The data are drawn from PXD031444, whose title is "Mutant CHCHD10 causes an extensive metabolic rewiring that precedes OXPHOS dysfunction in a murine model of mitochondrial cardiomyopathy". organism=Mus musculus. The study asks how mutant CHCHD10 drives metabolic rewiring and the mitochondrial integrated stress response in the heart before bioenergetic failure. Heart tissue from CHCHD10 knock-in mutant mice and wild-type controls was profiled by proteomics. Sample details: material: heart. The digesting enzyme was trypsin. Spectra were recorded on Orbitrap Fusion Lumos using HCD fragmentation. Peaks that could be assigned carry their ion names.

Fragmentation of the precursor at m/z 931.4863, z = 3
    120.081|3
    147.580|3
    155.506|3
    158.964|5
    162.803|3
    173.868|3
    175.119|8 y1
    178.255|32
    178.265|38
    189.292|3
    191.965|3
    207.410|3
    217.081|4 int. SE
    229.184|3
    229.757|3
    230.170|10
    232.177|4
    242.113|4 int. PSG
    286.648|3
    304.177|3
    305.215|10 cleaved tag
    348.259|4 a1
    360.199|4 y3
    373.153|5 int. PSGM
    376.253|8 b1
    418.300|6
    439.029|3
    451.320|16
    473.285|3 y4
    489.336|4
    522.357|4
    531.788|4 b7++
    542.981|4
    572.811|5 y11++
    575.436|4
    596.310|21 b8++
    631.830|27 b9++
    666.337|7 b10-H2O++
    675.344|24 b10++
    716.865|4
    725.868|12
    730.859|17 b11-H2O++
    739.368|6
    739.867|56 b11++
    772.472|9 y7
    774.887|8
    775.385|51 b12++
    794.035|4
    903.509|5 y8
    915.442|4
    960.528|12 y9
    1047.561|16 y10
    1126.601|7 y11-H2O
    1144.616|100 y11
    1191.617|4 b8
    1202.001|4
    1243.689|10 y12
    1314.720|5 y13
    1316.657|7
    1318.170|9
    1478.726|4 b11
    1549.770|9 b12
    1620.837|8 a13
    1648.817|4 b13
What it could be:
1. (+304.21)-ARAEAMQEASEAVPSGMLSVLGQR | 0.99
Mods: a TMTpro tag on the N-terminus | Chemical formula: C110[13C]7H199N33[15N]2O39S2 | Calculated monoisotopic mass: 2791.4281 Da | Cleavages seen: 15 of 23 | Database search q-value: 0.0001 | From protein: Malonyl-CoA-acyl carrier protein transacylase, mitochondrial (Mcat, Q8R3F5) | Residues: 175-198 | Protein's organism: Mus musculus | Residues the ladder does not order: R2-Q7, L18-V20, G22-Q23